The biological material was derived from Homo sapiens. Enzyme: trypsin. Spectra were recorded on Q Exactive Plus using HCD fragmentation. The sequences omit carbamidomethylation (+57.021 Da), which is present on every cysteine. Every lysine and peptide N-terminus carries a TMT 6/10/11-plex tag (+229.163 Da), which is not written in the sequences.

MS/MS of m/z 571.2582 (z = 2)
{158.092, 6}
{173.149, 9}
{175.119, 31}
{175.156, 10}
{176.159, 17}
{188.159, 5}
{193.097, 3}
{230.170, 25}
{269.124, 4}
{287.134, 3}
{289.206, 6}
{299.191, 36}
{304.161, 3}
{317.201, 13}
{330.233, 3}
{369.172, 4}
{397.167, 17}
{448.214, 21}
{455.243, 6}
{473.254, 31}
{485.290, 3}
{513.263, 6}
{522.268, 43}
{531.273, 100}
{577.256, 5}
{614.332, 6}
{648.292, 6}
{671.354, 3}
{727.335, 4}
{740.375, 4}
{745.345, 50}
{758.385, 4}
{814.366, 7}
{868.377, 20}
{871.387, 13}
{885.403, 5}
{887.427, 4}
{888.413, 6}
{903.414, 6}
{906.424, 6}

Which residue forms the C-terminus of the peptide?
R = arginine.

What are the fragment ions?
y(1) +R 175.119
y(2) +E 304.161
y(4) +GS 448.214
y(5) +E 577.256
y(6) +A 648.292
y(7) +P 745.345
b(1) +S[Phospho] 397.167
y(1)-NH3 158.092
y(2)-NH3 287.134
y(7)-H2O 727.335
b(6)-H3PO4 740.375
a(1) 369.172
p-H3PO4++ 522.268
cleaved tag 230.170

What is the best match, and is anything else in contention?
1. S[Phospho]PAEGSER - almost certain, 99%

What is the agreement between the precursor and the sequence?
The computed m/z is 571.2580; the error is therefore +0.3 ppm.

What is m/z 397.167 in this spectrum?
m/z 397.167 corresponds to b(1), i.e. the first residue (S), charge 1+.